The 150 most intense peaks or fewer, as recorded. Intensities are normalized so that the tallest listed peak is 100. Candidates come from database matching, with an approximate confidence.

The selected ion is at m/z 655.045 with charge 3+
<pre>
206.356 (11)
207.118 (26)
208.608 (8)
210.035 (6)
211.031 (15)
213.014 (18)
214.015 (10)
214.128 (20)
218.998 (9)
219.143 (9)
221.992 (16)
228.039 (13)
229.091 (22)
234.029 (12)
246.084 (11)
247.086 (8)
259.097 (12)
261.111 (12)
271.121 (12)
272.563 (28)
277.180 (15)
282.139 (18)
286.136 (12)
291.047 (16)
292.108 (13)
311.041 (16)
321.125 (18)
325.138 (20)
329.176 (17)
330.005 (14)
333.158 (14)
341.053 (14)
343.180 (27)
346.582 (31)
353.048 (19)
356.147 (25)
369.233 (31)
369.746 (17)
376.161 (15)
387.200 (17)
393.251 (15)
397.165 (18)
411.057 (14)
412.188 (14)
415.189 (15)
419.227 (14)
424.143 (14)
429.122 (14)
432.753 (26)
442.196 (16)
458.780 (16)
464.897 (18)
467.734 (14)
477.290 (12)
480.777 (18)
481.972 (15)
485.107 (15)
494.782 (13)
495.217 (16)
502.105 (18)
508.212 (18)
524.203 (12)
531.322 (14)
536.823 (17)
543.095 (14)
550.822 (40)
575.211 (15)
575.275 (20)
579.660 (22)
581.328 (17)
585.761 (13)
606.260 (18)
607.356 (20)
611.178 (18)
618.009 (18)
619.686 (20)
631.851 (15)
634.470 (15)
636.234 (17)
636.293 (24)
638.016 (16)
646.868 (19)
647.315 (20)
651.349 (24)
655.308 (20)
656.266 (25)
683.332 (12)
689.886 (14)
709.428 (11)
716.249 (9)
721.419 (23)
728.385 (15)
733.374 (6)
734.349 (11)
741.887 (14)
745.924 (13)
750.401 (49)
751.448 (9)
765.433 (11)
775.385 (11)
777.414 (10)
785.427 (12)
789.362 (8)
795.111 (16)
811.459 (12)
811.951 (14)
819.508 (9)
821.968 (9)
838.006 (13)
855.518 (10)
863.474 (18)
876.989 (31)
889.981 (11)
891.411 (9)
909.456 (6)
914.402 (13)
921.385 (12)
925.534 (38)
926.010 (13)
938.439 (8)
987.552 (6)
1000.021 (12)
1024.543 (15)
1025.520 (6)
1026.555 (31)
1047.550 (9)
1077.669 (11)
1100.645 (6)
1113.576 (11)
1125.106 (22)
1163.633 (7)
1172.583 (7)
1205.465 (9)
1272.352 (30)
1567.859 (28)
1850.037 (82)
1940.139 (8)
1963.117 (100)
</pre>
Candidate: IPLALKDVSYLVEEVFK (99%)
Theoretical neutral mass: 1962.1078 Da
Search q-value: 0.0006
Protein's organism: Saccharomyces cerevisiae
Neutral mass: 1962.113 Da
Residues the ladder does not order: L3-L5, K6-V8, V12-E13, V15-K17
Ions assigned:
393.251	y3
550.822	b10 2+
607.356	b11 2+
721.419	b13 2+
728.385	y12 2+
733.374	y6-NH3
750.401	y6
777.414	b14-NH3 2+
811.459	y14-H2O 2+
811.951	y14-NH3 2+
863.474	y7
876.989	y15 2+
925.534	y16 2+
1026.555	y8
1100.645	b10
1113.576	y9
1850.037	y16
1963.117	prec

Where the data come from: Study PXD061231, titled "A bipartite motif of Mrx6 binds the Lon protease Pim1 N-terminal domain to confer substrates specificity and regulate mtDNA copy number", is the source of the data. The material is from Saccharomyces cerevisiae. Conditions of this sample: material: mitochondria. Digest: trypsin. Measurements were performed with impact II as the instrument. Fragment peaks have been charge-reduced to 1+ wherever their charge could be determined.